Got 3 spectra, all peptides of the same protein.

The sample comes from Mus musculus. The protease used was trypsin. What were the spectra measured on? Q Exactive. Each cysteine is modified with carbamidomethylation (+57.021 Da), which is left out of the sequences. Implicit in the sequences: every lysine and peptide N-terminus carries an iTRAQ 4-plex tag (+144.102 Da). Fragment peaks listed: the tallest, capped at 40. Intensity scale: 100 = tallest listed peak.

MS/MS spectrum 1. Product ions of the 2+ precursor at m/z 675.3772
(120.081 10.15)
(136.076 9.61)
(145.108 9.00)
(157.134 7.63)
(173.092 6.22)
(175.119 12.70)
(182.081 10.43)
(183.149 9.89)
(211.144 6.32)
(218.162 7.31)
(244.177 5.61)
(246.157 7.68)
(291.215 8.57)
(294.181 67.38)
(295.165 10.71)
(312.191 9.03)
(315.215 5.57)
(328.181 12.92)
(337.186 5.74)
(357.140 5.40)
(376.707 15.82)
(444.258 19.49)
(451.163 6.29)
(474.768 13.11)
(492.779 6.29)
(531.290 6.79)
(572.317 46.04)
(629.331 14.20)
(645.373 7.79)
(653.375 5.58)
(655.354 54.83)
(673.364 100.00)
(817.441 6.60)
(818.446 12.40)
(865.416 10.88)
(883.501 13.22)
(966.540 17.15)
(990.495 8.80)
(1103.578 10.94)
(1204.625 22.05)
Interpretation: VAEQTPLTALY 0.99
Fragment matches: 182.081 is y1 | 295.165 is y2 | 244.177 is b1 | 315.215 is b2 | 444.258 is b3 | 572.317 is b4 | 673.364 is b5 | 883.501 is b7 | 655.354 is b5-H2O | 966.540 is b8-H2O | 645.373 is a5 | 173.092 is internal TA | 183.149 is internal PL-CO | 211.144 is internal PL | 294.181 is internal TPL-H2O | 312.191 is internal TPL | 136.076 is imm Y | 145.108 is whole tag

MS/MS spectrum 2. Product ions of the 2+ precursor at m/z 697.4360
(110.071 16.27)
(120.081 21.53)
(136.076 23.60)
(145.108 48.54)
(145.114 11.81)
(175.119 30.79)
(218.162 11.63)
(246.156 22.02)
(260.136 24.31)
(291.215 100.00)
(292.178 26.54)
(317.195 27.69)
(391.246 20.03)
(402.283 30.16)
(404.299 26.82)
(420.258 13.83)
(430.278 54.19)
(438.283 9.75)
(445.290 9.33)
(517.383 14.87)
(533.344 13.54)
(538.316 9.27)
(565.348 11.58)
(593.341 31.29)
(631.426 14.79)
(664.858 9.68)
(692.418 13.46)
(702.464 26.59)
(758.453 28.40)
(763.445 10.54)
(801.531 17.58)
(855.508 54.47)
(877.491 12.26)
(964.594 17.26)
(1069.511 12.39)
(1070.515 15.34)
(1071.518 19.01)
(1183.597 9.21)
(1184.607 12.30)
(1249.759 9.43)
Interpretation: TALYVANLIK 0.99
Fragment matches: 291.215 is y1 | 404.299 is y2 | 517.383 is y3 | 631.426 is y4 | 702.464 is y5 | 801.531 is y6 | 964.594 is y7 | 246.156 is b1 | 317.195 is b2 | 430.278 is b3 | 593.341 is b4 | 763.445 is b6 | 877.491 is b7 | 218.162 is a1 | 402.283 is a3 | 565.348 is a4 | 136.076 is imm Y | 145.108 is whole tag

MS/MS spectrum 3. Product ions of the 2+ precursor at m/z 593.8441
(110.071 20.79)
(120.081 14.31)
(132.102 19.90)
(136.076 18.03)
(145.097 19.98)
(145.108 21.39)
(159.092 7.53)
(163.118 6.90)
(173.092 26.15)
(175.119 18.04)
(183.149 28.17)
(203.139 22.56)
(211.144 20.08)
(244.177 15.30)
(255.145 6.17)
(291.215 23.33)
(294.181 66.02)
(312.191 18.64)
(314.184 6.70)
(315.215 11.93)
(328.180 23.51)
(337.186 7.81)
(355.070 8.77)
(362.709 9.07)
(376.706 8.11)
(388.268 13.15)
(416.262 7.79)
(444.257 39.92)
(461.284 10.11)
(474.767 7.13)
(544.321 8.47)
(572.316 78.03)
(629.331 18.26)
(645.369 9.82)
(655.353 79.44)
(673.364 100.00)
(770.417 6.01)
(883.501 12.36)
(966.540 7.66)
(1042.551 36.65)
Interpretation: VAEQTPLTAL 0.99
Fragment matches: 132.102 is y1 | 203.139 is y2 | 244.177 is b1 | 315.215 is b2 | 444.257 is b3 | 572.316 is b4 | 673.364 is b5 | 770.417 is b6 | 883.501 is b7 | 655.353 is b5-H2O | 966.540 is b8-H2O | 416.262 is a3 | 544.321 is a4 | 645.369 is a5 | 145.097 is internal TA-CO | 173.092 is internal TA | 183.149 is internal PL-CO | 211.144 is internal PL | 294.181 is internal TPL-H2O | 312.191 is internal TPL | 145.108 is whole tag

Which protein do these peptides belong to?
Aldehyde dehydrogenase, mitochondrial (Aldh2, P47738).

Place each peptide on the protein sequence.
VAEQTPLTAL (212-221), VAEQTPLTALY (212-222), TALYVANLIK (219-228).

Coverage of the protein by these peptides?
The peptides include 17 of the 519 residues of the protein (3%).